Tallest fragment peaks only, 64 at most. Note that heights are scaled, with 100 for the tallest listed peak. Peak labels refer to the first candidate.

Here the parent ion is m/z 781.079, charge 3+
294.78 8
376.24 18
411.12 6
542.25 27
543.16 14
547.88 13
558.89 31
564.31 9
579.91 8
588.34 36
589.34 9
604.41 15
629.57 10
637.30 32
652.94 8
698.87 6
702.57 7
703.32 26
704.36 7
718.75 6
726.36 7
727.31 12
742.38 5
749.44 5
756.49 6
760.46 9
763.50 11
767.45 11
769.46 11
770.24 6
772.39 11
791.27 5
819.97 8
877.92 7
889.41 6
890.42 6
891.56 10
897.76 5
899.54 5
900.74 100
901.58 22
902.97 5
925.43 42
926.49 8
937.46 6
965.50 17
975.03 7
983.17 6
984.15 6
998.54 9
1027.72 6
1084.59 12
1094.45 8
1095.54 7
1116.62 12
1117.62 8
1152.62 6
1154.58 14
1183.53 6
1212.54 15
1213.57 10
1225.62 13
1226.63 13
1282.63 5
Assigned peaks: 294.78 is y3 2+, 376.24 is y1, 542.25 is b5, 579.91 is y10 2+, 588.34 is y3, 589.34 is y3 M+1, 629.57 is y11 2+, 703.32 is y4, 704.36 is y4 M+1, 727.31 is b15 2+, 749.44 is b8-H2O, 767.45 is b8, 819.97 is b18 2+, 891.56 is y17-H2O 2+, 900.74 is y17 2+, 937.46 is b10, 1084.59 is b11, 1183.53 is b12
Ranking:
1. GLELEPGAGLFVAQAGGADPDK(+229.16), 0.90
Mods: a TMT 6/10/11-plex tag on K22
Elemental formula: C101[13C]4H166N25[15N]O34
Monoisotopic mass: 2340.2164 Da
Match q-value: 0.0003
Protein: Collagen alpha-1(XVIII) chain (COL18A1, P39060)
Residues: 609-630
Protein's organism: Homo sapiens

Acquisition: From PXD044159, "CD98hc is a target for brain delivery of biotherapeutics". In terms of species, the sample is from Homo sapiens. Protease for the digest: trypsin. MS2 spectra: CID, acquired on Orbitrap Fusion. Low-resolution MS/MS; allow 0.5 m/z on fragment masses.